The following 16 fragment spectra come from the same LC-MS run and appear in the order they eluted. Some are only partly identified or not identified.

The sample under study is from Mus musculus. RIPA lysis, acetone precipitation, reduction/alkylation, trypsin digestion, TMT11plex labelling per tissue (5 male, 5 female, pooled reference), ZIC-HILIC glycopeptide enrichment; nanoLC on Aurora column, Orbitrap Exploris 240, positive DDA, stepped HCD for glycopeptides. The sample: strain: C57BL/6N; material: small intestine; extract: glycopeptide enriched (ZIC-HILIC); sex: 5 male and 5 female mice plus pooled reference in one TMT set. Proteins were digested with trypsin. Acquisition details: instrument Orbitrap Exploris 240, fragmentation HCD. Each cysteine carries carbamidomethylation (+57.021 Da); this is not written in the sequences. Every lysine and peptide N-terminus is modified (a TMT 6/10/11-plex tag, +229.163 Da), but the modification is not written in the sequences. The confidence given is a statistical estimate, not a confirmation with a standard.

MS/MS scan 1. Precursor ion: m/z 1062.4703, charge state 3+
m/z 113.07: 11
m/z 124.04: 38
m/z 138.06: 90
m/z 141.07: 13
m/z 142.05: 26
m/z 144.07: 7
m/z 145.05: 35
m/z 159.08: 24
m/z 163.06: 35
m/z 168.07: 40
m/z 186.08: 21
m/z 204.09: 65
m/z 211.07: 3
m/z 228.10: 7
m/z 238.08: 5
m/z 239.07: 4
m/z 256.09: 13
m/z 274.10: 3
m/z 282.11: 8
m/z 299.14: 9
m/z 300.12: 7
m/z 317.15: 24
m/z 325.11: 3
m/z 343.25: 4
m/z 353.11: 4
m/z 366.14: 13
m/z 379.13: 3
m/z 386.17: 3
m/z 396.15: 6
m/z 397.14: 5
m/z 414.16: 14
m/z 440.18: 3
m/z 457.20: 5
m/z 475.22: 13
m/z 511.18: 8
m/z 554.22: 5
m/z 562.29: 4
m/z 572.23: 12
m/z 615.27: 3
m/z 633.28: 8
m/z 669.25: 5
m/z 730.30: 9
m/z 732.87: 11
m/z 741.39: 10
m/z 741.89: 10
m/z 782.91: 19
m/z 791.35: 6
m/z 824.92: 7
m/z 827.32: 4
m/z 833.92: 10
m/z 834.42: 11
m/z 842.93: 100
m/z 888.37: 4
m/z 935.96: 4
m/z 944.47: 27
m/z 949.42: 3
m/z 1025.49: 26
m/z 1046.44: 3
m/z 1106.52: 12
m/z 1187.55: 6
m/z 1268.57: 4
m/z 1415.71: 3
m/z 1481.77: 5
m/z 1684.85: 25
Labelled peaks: none made
Peptide: unassigned

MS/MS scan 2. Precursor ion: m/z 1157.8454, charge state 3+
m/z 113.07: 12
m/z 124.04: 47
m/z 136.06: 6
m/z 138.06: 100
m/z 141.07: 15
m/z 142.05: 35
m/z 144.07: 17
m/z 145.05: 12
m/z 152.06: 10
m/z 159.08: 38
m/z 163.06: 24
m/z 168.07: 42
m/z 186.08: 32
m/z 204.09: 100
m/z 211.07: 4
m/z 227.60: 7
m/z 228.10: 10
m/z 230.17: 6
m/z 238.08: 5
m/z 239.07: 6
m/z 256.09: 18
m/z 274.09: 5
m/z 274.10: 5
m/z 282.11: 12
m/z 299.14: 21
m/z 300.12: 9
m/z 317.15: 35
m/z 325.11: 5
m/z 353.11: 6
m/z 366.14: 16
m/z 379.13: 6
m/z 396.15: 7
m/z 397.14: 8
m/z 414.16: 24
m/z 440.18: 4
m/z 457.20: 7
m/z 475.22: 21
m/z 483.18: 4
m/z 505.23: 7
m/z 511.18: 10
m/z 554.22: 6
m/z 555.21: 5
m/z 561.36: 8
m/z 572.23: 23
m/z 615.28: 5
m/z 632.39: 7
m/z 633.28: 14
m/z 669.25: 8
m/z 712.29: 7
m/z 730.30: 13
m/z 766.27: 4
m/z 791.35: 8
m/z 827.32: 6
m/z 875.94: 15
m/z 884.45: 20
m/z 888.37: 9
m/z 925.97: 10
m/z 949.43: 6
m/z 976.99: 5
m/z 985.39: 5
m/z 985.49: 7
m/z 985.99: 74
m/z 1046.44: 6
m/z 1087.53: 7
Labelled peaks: HexNAc fragment at 138.06; HexNAc fragment at 144.07; HexNAc-2H2O at 168.07; HexNAc-H2O at 186.08; HexNAc at 204.09; tag ion at 230.17; HexHexNAc at 366.14; b2 at 505.23; y3 at 561.36; y4 at 632.39; Y0²⁺ at 884.45; Y1²⁺ at 985.99; Y2²⁺ at 1087.53
Peptide: CDISNSTEAGQK plus an N-glycan near 1703 Da; its composition is open, taking the precursor as the M+1 isotope peak
Confidence: 0.90

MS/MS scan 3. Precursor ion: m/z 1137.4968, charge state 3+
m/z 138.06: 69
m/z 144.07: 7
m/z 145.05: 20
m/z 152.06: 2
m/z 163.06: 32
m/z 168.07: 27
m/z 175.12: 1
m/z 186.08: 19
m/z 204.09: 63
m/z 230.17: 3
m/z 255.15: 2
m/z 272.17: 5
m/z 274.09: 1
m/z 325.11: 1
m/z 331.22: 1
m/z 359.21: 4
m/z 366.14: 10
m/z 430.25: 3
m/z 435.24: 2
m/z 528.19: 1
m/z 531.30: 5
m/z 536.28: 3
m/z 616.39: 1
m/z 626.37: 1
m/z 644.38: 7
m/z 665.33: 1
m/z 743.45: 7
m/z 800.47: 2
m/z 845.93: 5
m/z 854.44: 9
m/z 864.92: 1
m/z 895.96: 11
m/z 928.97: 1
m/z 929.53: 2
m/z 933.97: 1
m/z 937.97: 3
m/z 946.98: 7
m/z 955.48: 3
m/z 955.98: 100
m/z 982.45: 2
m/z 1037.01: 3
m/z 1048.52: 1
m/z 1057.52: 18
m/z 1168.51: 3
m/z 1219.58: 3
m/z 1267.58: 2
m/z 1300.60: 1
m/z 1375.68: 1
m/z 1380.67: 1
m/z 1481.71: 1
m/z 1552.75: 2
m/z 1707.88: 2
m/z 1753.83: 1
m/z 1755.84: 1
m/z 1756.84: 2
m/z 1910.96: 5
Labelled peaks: HexNAc fragment at 138.06; HexNAc fragment at 144.07; HexNAc-2H2O at 168.07; y1 at 175.12; HexNAc-H2O at 186.08; HexNAc at 204.09; tag ion at 230.17; y2-NH3 at 255.15; y2 at 272.17; a1 at 331.22; b1 at 359.21; HexHexNAc at 366.14; b2 at 430.25; y3 at 435.24; Hex2HexNAc at 528.19; b3 at 531.30; y4 at 536.28; a4 at 616.39; b4-H2O at 626.37; b4 at 644.38; y5 at 665.33; b5 at 743.45; b6 at 800.47; Y0²⁺ at 854.44; Y1²⁺ at 955.98; Y2²⁺ at 1057.52; Y4²⁺ at 1219.58; Y5²⁺ at 1300.60; Y0 at 1707.88; Y1 at 1910.96
Peptide: EATIVGEN[Glycan:HexNAc2Hex8]ETYPR
Confidence: 0.90

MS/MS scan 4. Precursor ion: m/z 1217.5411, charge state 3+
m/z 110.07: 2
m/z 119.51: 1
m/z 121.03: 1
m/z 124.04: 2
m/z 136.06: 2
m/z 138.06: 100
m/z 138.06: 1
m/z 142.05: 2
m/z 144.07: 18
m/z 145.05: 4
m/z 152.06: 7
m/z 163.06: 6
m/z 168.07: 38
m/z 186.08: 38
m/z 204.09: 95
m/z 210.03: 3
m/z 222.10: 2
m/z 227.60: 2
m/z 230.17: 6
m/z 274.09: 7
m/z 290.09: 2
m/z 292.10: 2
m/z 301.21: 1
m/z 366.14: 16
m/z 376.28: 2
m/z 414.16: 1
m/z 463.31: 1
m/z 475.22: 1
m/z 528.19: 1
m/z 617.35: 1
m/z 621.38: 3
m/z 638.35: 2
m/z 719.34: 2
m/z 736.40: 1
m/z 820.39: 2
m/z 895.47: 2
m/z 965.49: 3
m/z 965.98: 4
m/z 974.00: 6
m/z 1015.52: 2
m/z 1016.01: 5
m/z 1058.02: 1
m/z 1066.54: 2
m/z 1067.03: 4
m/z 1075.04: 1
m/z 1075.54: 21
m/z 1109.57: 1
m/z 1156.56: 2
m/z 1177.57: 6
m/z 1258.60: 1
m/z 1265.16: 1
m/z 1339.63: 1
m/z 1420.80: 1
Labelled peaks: HexNAc fragment at 138.06; HexNAc fragment at 144.07; HexNAc-2H2O at 168.07; HexNAc-H2O at 186.08; HexNAc at 204.09; tag ion at 230.17; HexHexNAc at 366.14; y1 at 376.28; y2 at 463.31; Hex2HexNAc at 528.19; b4 at 617.35; y4 at 621.38; y5 at 736.40; Y0²⁺ at 974.00; Y1²⁺ at 1075.54
Peptide: GTQTTNFTMDSASK, glycosylated (about 1703 Da of glycan, composition uncertain), taking the precursor as the M+1 isotope peak
Confidence: 0.90

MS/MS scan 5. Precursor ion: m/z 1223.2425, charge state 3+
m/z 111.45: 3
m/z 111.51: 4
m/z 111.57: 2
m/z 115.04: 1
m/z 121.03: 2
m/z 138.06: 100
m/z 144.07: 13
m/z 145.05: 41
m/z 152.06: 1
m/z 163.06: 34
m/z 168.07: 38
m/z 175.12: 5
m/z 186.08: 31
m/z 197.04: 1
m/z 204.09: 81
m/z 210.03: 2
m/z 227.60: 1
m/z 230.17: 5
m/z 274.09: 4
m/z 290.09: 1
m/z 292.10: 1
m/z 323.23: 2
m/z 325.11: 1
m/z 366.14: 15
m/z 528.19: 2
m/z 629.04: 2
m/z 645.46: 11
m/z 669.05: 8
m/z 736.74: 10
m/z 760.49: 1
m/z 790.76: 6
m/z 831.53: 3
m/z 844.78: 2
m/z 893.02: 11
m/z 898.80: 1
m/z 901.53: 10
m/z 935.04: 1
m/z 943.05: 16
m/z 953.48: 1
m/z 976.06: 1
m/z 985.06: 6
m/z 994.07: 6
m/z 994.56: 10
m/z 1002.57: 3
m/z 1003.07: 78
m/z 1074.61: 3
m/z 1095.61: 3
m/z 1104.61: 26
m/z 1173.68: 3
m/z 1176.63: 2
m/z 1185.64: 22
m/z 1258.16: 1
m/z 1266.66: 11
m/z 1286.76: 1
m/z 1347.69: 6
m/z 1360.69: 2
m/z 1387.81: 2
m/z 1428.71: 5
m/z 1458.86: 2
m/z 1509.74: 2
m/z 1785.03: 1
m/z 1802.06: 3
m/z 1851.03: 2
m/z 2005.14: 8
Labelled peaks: HexNAc fragment at 138.06; HexNAc fragment at 144.07; HexNAc-2H2O at 168.07; y1 at 175.12; HexNAc-H2O at 186.08; HexNAc at 204.09; tag ion at 230.17; y3²⁺ at 323.23; HexHexNAc at 366.14; Hex2HexNAc at 528.19; y3 at 645.46; Y1³⁺ at 669.05; Y2³⁺ at 736.74; y4 at 760.49; Y3³⁺ at 790.76; y5 at 831.53; Y4³⁺ at 844.78; Y5³⁺ at 898.80; Y0²⁺ at 901.53; Y1²⁺ at 1003.07; y7 at 1074.61; Y2²⁺ at 1104.61; y8 at 1173.68; Y3²⁺ at 1185.64; Y4²⁺ at 1266.66; y9 at 1286.76; Y5²⁺ at 1347.69; y10 at 1387.81; y11 at 1458.86; Y0 at 1802.06; Y1 at 2005.14
Peptide: NATLVNEADKLR, glycosylated (about 1865 Da of glycan, composition uncertain), taking the precursor as the M+1 isotope peak
Confidence: 0.90

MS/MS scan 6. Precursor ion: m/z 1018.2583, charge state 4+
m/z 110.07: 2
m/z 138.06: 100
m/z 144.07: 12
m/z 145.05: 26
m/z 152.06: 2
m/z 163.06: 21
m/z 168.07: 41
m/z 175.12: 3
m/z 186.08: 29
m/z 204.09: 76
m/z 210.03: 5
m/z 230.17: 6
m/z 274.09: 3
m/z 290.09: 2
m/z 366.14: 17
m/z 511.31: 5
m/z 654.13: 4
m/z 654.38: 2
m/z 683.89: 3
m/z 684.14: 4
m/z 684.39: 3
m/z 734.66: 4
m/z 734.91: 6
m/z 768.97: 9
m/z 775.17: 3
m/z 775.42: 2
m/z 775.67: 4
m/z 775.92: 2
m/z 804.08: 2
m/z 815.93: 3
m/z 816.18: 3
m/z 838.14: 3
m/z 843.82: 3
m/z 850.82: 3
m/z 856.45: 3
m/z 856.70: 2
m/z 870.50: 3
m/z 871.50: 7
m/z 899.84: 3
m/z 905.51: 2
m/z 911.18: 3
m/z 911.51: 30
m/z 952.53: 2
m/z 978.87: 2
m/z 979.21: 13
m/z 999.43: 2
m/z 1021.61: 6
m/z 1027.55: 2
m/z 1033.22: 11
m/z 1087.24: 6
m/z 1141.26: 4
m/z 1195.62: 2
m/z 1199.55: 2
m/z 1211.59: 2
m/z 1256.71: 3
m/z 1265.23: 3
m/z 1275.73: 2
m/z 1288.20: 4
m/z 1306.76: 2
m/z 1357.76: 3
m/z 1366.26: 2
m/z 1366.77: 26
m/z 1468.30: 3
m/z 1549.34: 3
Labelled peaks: HexNAc fragment at 138.06; HexNAc fragment at 144.07; HexNAc-2H2O at 168.07; y1 at 175.12; HexNAc-H2O at 186.08; HexNAc at 204.09; tag ion at 230.17; HexHexNAc at 366.14; b5²⁺ at 511.31; Y1⁴⁺ at 683.89; Y1⁴⁺+i at 684.14; Y1⁴⁺+2i at 684.39; Y2⁴⁺ at 734.66; b9²⁺ at 734.91; Y3⁴⁺ at 775.17; Y3⁴⁺+i at 775.42; Y3⁴⁺+2i at 775.67; Y3⁴⁺+3i at 775.92; Y0³⁺ at 843.82; Y1³⁺ at 911.51; Y2³⁺ at 979.21; b5 at 1021.61; Y3³⁺ at 1033.22; Y4³⁺ at 1087.24; Y5³⁺ at 1141.26; Y0²⁺ at 1265.23; Y1²⁺ at 1366.77; Y2²⁺ at 1468.30; Y3²⁺ at 1549.34
Peptide: AKTFDVSNFQNSSIKR with an N-glycan of about 1541 Da, composition not settled
Confidence: 0.90

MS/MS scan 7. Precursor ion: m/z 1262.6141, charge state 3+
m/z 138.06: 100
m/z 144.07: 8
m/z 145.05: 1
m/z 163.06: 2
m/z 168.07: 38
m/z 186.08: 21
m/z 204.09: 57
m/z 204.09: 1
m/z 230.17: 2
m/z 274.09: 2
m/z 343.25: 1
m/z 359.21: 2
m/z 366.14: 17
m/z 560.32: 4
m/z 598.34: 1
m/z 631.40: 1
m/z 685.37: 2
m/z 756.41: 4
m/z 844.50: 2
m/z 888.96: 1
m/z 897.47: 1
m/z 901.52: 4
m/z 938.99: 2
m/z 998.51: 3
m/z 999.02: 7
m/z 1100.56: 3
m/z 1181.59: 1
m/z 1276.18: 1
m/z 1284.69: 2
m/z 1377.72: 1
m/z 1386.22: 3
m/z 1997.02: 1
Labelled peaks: HexNAc fragment at 138.06; HexNAc fragment at 144.07; HexNAc-2H2O at 168.07; HexNAc-H2O at 186.08; HexNAc at 204.09; tag ion at 230.17; b1 at 359.21; HexHexNAc at 366.14; b4 at 598.34; b5 at 685.37; b6 at 756.41; y5 at 844.50; y6 at 901.52; b10 at 1181.59; Y0²⁺ at 1284.69; Y1²⁺ at 1386.22
Peptide: EPAASAPEAQANSTLGPKEEL with an N-glycan of about 1216 Da, composition not settled, taking the precursor as the M+1 isotope peak
Confidence: 0.90

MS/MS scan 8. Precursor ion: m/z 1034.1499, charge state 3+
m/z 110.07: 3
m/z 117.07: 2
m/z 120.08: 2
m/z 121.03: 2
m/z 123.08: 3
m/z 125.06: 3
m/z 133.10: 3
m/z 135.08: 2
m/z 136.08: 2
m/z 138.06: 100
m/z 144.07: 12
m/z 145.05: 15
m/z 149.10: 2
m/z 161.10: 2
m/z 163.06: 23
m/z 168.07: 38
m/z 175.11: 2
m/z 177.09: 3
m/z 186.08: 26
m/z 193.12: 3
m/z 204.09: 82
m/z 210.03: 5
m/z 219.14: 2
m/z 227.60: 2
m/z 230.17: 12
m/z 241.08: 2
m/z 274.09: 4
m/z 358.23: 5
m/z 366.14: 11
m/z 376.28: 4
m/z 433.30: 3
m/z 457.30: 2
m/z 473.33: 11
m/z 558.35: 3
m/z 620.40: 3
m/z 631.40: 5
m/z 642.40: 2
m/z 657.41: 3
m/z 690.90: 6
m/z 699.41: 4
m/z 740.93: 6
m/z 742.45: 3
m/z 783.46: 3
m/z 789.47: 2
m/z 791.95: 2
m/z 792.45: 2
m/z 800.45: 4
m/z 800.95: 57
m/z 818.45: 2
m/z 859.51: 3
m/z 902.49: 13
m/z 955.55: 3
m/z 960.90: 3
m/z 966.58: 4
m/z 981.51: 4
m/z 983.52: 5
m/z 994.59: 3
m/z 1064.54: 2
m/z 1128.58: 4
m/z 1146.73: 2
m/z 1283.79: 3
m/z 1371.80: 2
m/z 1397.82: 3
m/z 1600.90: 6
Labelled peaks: immonium F at 120.08; immonium Y at 136.08; HexNAc fragment at 138.06; HexNAc fragment at 144.07; HexNAc-2H2O at 168.07; HexNAc-H2O at 186.08; HexNAc at 204.09; tag ion at 230.17; HexHexNAc at 366.14; y1 at 376.28; y2 at 473.33; y3 at 620.40; Y0²⁺ at 699.41; y4 at 783.46; Y1²⁺ at 800.95; Y2²⁺ at 902.49; y6 at 955.55; Y3²⁺ at 983.52; Y4²⁺ at 1064.54; Y0 at 1397.82; Y1 at 1600.90
Peptide: NVTAYFPK with an N-glycan of about 1703 Da, composition not settled
Confidence: 0.90

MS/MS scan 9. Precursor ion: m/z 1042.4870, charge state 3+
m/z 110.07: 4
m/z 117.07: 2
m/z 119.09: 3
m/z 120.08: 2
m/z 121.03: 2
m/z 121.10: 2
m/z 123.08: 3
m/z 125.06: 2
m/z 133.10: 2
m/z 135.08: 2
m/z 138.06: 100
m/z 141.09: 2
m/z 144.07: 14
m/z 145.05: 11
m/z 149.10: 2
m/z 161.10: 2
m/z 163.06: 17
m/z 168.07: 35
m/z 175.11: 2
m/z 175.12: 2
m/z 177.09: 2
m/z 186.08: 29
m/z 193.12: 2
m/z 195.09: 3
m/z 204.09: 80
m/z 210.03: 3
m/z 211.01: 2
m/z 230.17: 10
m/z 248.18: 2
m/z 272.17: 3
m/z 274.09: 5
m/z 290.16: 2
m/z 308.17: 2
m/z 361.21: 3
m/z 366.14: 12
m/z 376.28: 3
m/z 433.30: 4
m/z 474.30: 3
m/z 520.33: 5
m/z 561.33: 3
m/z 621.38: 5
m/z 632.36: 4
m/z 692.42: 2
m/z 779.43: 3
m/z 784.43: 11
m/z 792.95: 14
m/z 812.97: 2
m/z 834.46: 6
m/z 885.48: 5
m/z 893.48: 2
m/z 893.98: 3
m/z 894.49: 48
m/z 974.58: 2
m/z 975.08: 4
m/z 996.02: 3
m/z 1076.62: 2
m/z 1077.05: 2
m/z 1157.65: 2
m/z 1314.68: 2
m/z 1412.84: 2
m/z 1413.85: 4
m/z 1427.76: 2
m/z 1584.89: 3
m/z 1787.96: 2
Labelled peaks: immonium F at 120.08; HexNAc fragment at 138.06; HexNAc fragment at 144.07; HexNAc-2H2O at 168.07; HexNAc-H2O at 186.08; HexNAc at 204.09; tag ion at 230.17; b1 at 361.21; HexHexNAc at 366.14; y1 at 376.28; y2 at 433.30; b2 at 474.30; y3 at 520.33; b3 at 561.33; y4 at 621.38; b4 at 632.36; y5 at 692.42; b5 at 779.43; Y0²⁺ at 792.95; b6 at 893.48; Y1²⁺ at 894.49; Y2²⁺ at 996.02; Y3²⁺ at 1077.05; Y0 at 1584.89; Y1 at 1787.96
Peptide: MLSAFNATSGK, glycosylated (about 1541 Da of glycan, composition uncertain)
Confidence: 0.90

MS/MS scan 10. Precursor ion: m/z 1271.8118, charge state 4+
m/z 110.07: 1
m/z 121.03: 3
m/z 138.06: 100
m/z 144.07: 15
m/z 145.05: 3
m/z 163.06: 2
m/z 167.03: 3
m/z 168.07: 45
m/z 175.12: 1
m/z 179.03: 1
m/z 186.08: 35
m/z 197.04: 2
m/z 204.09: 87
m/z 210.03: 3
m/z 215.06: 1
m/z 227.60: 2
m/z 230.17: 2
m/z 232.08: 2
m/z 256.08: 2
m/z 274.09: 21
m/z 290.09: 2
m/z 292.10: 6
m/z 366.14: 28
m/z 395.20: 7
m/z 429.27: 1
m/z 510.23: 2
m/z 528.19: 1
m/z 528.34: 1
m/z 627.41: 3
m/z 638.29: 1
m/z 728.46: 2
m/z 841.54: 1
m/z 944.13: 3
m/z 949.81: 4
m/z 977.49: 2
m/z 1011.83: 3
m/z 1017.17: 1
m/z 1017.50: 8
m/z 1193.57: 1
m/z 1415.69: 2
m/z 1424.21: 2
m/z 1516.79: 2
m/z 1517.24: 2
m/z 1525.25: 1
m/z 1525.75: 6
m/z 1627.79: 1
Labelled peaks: none made
Peptide: no peptide assigned

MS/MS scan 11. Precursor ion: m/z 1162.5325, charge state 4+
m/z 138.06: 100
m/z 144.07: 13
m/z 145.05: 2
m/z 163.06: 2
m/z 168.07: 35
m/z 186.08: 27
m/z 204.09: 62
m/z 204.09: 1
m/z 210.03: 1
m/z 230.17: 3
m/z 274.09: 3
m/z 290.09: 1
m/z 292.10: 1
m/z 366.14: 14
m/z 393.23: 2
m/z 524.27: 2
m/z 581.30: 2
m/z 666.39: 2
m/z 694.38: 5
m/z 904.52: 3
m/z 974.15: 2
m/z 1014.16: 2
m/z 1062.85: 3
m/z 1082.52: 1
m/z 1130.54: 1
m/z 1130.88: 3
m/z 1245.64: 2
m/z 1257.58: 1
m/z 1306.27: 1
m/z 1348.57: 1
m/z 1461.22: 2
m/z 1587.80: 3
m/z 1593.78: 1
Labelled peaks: HexNAc fragment at 138.06; HexNAc fragment at 144.07; HexNAc-2H2O at 168.07; HexNAc-H2O at 186.08; HexNAc at 204.09; tag ion at 230.17; HexHexNAc at 366.14; b1 at 393.23; b2 at 524.27; b3 at 581.30; a4 at 666.39; b4 at 694.38; b6 at 904.52; Y1³⁺ at 1014.16; Y1+Fuc³⁺ at 1062.85; Y2+Fuc³⁺ at 1130.54; Y2+Fuc³⁺+i at 1130.88; b9 at 1245.64; b12 at 1587.80; Y1+Fuc²⁺ at 1593.78
Peptide: YMGLPIPEDNLDHYRNSTVMSR plus an N-glycan near 1810 Da; its composition is open
Confidence: 0.90

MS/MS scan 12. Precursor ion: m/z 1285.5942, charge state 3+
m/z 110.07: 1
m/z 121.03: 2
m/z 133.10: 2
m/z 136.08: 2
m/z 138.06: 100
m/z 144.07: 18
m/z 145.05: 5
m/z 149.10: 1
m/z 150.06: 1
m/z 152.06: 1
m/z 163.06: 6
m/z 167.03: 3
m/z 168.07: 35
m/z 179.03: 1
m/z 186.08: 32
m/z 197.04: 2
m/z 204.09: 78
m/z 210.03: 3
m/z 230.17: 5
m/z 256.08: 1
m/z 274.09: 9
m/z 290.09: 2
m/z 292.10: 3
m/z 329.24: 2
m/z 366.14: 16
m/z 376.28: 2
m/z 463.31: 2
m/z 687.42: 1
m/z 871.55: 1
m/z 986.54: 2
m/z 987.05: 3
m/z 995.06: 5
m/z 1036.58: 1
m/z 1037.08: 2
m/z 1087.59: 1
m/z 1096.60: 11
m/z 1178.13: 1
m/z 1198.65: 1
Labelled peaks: immonium Y at 136.08; HexNAc fragment at 138.06; HexNAc fragment at 144.07; HexNAc-2H2O at 168.07; HexNAc-H2O at 186.08; HexNAc at 204.09; tag ion at 230.17; b1 at 329.24; HexHexNAc at 366.14; y1 at 376.28; y2 at 463.31; b5 at 687.42; b7 at 871.55; Y0²⁺ at 995.06; Y1²⁺ at 1096.60
Peptide: VSLGTALSYYNQSK with an N-glycan of about 1865 Da, composition not settled, taking the precursor as the M+1 isotope peak
Confidence: 0.90

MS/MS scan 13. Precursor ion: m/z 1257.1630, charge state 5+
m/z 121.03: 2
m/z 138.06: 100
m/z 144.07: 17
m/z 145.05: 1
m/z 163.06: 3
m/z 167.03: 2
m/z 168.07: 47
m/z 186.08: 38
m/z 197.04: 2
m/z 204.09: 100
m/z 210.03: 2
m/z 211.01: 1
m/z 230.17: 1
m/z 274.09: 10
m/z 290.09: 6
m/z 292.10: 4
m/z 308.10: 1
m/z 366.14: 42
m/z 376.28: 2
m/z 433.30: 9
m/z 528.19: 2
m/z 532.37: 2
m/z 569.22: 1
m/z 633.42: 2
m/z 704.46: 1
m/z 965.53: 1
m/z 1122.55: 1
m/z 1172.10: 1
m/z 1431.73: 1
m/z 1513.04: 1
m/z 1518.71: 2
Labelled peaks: none made
Peptide: unassigned

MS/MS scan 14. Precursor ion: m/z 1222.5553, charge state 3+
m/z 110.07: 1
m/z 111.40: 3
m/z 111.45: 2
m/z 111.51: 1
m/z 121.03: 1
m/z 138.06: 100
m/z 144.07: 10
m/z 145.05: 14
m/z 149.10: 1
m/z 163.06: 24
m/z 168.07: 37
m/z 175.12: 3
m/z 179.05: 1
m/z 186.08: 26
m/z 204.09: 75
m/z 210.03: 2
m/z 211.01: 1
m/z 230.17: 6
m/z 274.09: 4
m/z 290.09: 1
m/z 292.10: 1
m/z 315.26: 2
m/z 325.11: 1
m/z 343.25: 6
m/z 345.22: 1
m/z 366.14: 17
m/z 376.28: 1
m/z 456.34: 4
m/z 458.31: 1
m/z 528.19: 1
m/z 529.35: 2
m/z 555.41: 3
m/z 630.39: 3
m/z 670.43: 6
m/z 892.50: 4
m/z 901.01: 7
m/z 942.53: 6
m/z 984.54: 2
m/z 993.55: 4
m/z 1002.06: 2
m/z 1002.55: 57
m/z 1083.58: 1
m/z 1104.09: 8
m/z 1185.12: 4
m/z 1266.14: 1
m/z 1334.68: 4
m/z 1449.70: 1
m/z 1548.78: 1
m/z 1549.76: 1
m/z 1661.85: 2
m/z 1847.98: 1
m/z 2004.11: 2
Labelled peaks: HexNAc fragment at 138.06; HexNAc fragment at 144.07; HexNAc-2H2O at 168.07; y1 at 175.12; HexNAc-H2O at 186.08; HexNAc at 204.09; tag ion at 230.17; a1 at 315.26; b1 at 343.25; y3 at 345.22; HexHexNAc at 366.14; b2 at 456.34; y4 at 458.31; Hex2HexNAc at 528.19; y5 at 529.35; b3 at 555.41; y6 at 630.39; b4 at 670.43; Y0²⁺ at 901.01; Y1²⁺ at 1002.55; Y2²⁺ at 1104.09; Y3²⁺ at 1185.12; Y4²⁺ at 1266.14; Y1 at 2004.11
Peptide: ILVDCNNLTALAVR plus an N-glycan near 1865 Da; its composition is open
Confidence: 0.90

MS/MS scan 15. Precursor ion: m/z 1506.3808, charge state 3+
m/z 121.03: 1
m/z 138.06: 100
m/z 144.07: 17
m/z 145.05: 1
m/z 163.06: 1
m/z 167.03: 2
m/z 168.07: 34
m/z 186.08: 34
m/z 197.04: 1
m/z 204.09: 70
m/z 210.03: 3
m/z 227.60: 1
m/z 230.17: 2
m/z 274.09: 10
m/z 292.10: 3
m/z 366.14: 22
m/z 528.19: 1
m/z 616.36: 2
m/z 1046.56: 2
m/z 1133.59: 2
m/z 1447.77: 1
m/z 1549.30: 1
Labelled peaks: none made
Peptide: not identified

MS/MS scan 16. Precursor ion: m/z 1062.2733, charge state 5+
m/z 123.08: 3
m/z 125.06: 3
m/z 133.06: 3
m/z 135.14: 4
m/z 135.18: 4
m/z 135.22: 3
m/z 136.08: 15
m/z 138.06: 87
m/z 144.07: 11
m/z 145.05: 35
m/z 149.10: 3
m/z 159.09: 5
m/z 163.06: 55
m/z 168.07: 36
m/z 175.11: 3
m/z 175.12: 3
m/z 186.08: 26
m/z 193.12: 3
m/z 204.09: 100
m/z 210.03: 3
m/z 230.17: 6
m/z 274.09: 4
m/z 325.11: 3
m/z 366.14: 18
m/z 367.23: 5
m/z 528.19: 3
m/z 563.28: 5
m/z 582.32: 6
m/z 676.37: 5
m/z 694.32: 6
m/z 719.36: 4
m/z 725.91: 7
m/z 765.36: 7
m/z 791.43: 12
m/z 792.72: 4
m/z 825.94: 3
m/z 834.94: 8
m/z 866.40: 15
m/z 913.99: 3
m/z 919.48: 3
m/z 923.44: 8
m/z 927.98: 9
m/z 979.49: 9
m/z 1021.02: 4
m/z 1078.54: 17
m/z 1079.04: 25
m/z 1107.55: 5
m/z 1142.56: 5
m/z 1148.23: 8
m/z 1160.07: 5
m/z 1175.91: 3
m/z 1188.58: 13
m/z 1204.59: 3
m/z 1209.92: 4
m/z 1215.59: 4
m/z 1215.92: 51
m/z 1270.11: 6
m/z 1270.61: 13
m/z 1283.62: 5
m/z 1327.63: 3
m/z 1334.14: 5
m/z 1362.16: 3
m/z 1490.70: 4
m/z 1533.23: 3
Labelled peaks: immonium Y at 136.08; HexNAc fragment at 138.06; HexNAc fragment at 144.07; immonium W at 159.09; HexNAc-2H2O at 168.07; y1 at 175.12; HexNAc-H2O at 186.08; HexNAc at 204.09; tag ion at 230.17; HexHexNAc at 366.14; b1 at 367.23; Hex2HexNAc at 528.19; b3 at 582.32; b8²⁺ at 676.37; b14³⁺ at 719.36; b9²⁺ at 725.91; b10²⁺ at 791.43; b16³⁺ at 792.72; b11-H2O²⁺ at 825.94; b11²⁺ at 834.94; b12-NH3²⁺ at 919.48; b6 at 923.44; b12²⁺ at 927.98; b13²⁺ at 1021.02; b14²⁺ at 1078.54; b14²⁺+i at 1079.04; Y0³⁺ at 1148.23; b15²⁺ at 1160.07; b16²⁺ at 1188.58; Y1³⁺ at 1215.92; b17²⁺ at 1270.11; b17²⁺+i at 1270.61; Y2³⁺ at 1283.62; b18²⁺ at 1334.14; b22-H2O²⁺ at 1533.23
Peptide: HNTPEDAKVMSWWDYGYQITAMAN[Glycan:HexNAc2Hex9]R
Confidence: 0.90